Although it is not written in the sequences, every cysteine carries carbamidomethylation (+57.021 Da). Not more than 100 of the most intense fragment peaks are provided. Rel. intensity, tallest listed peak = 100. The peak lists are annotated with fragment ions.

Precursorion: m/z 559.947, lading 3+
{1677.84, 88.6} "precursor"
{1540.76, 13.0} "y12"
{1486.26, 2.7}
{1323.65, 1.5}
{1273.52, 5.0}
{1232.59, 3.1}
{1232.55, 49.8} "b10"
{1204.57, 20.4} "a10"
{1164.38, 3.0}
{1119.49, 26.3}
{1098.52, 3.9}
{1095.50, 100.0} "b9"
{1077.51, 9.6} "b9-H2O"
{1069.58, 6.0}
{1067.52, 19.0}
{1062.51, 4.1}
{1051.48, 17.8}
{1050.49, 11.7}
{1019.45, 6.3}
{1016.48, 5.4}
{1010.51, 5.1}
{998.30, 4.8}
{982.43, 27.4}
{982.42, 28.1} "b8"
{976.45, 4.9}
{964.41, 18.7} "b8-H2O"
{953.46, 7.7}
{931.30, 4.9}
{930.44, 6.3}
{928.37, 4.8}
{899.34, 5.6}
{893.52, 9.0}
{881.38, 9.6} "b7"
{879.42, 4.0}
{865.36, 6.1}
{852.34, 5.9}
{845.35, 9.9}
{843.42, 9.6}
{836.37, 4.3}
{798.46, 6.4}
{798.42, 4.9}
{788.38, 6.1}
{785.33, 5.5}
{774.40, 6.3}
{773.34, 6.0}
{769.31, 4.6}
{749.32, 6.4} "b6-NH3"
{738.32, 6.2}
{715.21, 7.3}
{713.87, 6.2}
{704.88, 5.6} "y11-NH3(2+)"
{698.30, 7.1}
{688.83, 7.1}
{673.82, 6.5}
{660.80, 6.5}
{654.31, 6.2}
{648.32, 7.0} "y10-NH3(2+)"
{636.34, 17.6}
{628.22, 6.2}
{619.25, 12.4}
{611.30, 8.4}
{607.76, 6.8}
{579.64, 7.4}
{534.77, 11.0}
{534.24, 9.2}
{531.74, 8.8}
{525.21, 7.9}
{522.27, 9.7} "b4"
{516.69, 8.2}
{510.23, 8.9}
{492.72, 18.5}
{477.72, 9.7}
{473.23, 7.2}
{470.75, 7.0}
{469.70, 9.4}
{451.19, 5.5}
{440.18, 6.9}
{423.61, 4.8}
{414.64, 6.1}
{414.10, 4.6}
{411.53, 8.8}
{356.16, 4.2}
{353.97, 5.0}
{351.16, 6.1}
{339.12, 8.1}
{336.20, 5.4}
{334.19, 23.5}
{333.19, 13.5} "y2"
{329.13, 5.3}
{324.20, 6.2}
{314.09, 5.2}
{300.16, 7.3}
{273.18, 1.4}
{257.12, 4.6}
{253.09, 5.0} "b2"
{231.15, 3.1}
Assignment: HDIRDEDTIHIWK
Match probability: 99%
Modifications: none; Elemental formula: C74H112N22O23; Theoretical neutral mass: 1676.8271 Da; Cleavages seen: 8 of 12; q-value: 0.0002; Observed mass: 1676.819 Da

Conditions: The sample analysed here came from Mus musculus. Sample details: material: sperm from caudal epididymis; time: 8 weeks old; multiplexed genotypes: Tmem232 knockout and wild type. Proteolysis was carried out with trypsin. Instrument | timsTOF Pro. Peaks come from MaxQuant's processed lists, in which most multiply charged fragments are given as 1+.